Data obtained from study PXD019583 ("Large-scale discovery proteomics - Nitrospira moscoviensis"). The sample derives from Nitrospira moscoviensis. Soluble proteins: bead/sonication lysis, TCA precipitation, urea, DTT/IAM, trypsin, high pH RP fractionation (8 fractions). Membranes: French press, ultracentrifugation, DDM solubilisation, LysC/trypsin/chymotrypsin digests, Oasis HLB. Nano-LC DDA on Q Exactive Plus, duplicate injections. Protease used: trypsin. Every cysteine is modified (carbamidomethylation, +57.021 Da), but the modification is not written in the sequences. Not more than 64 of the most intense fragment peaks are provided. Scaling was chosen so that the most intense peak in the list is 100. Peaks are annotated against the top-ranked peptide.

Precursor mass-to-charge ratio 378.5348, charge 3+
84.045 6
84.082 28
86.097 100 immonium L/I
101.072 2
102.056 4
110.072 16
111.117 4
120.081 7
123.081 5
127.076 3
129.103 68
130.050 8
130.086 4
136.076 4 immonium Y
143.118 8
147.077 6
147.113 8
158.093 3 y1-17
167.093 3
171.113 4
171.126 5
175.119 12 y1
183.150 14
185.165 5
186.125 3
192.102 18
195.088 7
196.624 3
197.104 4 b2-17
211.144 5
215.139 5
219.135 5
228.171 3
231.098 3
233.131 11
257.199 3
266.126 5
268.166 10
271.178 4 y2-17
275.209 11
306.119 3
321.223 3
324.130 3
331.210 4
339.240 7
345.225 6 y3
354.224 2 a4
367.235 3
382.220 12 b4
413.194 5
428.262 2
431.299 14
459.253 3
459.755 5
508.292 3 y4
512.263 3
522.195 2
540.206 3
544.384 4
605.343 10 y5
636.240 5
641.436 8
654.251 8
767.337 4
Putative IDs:
#1 GRPAM[+15.9949]PYGLR | almost certain
PTMs: oxidation on M5
Formula: C49H80N16O13S
Calculated mass: 1132.5811 Da
Precursor mass error: +1.3 ppm
Share of listed intensity explained: 29%
Backbone bonds with an ion: 5 of 9
Source protein: Putative Peptidase M20 (NITMOv2_4593, A0A0K2GJ51)
Position in protein: 186-195
Measured neutral mass: 1132.583 Da